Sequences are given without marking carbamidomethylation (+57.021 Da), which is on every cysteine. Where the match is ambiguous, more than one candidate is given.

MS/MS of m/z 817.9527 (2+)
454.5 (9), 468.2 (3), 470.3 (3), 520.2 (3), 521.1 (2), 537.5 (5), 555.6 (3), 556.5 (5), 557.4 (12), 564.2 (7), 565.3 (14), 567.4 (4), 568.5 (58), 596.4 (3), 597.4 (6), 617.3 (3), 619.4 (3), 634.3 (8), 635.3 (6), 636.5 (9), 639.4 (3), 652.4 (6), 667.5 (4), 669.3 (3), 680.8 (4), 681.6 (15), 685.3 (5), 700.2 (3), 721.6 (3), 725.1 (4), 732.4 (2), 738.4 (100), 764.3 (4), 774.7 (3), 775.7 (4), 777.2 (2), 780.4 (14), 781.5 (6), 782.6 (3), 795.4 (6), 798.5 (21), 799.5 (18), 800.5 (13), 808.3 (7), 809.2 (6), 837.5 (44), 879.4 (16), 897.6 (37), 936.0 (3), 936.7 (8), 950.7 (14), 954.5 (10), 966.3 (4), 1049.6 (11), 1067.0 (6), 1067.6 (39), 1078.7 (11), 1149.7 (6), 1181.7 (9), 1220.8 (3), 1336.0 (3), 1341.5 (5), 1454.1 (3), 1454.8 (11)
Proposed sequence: SVLDAAQIVGLNCLR(+6), probability 99%
Calculated mass: 1633.8917 Da; Cleavages seen: 11 of 14; Source protein: Heat shock protein 105 kDa (Hsph1, Q61699); Order not shown by the fragments: S1-V2, L3-D4, C13-L14
Annotation:
454.5 9 y3
468.2 3 b5-H2O
470.3 3 ?
520.2 3 ?
521.1 2 ?
537.5 5 ?
555.6 3 ?
556.5 5 ?
557.4 12 b6
564.2 7 ?
565.3 14 ?
567.4 4 ?
568.5 58 y4
596.4 3 ?
597.4 6 ?
617.3 3 ?
619.4 3 ?
634.3 8 ?
635.3 6 ?
636.5 9 ?
639.4 3 ?
652.4 6 ?
667.5 4 b7-H2O
669.3 3 ?
680.8 4 ?
681.6 15 y5
685.3 5 b7
700.2 3 ?
721.6 3 ?
725.1 4 y13²⁺
732.4 2 ?
738.4 100 y6
764.3 4 ?
774.7 3 ?
775.7 4 ?
777.2 2 ?
780.4 14 b8-H2O
781.5 6 ?
782.6 3 ?
795.4 6 ?
798.5 21 b8
799.5 18 ?
800.5 13 ?
808.3 7 ?
809.2 6 ?
837.5 44 y7
879.4 16 ?
897.6 37 b9
936.0 3 ?
936.7 8 b10-H2O
950.7 14 y8
954.5 10 b10
966.3 4 ?
1049.6 11 b11-H2O
1067.0 6 ?
1067.6 39 b11
1078.7 11 y9
1149.7 6 y10
1181.7 9 b12
1220.8 3 y11
1336.0 3 ?
1341.5 5 ?
1454.1 3 ?
1454.8 11 b14

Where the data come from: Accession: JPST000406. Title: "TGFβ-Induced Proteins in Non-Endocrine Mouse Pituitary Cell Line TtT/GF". Organism(s): Mus musculus. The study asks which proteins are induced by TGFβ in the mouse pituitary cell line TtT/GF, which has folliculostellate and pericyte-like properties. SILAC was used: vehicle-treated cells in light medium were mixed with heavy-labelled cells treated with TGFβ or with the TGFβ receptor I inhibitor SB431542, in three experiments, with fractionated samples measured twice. Experimental condition: strain: TtT/GF; material: cultured cells; silac mix: vehicle (light) and SB431542 TGFβ receptor I inhibitor (heavy); fraction: fraction 23. Digested with trypsin. Measured on LTQ Orbitrap. Fragments were measured at unit resolution, so match them within 0.5 m/z.